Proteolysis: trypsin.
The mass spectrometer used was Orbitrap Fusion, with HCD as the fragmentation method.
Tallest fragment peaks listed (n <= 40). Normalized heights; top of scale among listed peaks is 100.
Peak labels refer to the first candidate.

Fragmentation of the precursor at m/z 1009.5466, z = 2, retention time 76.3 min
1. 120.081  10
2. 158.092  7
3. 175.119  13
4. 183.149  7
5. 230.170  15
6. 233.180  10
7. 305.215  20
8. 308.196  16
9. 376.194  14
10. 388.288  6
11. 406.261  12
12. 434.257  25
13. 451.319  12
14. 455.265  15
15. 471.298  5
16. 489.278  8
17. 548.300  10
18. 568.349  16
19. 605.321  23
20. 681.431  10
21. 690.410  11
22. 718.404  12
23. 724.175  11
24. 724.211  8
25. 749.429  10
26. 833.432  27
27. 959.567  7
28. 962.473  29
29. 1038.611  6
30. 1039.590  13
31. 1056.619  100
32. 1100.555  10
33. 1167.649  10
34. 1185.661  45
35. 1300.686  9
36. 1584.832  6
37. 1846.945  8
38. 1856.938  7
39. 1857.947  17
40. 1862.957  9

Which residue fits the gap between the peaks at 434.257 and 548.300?
The spacing comes out at 114.043. That corresponds to asparagine (N), residue mass 114.043.

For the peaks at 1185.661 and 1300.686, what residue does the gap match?
A residue mass of 115.027, that of aspartate (D), matches the observed gap of 115.025.

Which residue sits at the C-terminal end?
Arginine (R)

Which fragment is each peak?
| m/z | ion |
|---|---|
| 175.12 | y1 +R |
| 376.19 | y3 +SN |
| 489.28 | y4 +I |
| 749.43 | y6 +FL |
| 959.57 | y8 +PI |
| 1056.62 | y9 +P |
| 1185.66 | y10 +E |
| 1300.69 | y11 +D |
| 1584.83 | y14 +NGI |
| 434.26 | b1 +[+304.2071]-E |
| 548.30 | b2 +N |
| 605.32 | b3 +G |
| 718.40 | b4 +I |
| 833.43 | b5 +D |
| 962.47 | b6 +E |
| 158.09 | y1-NH3 |
| 1038.61 | y9-H2O |
| 1039.59 | y9-NH3 |
| 1167.65 | y10-H2O |
| 406.26 | a1 |
| 690.41 | a4 |
| 308.20 | int. PPI |
| 455.27 | int. PPIF |
| 471.30 | int. PIFL |
| 568.35 | int. PPIFL |
| 681.43 | int. PPIFLI |
| 120.08 | imm. F |
| 305.22 | whole tag |

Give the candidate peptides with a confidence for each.
[+304.2071]-ENGIDEPPIFLISNR
Est. probability: 99%

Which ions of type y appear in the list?
y1, y3, y4, y6, y8, y9, y10, y11 and y14.

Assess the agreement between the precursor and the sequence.
Calculation gives m/z 1009.5475, hence an error of -0.9 ppm.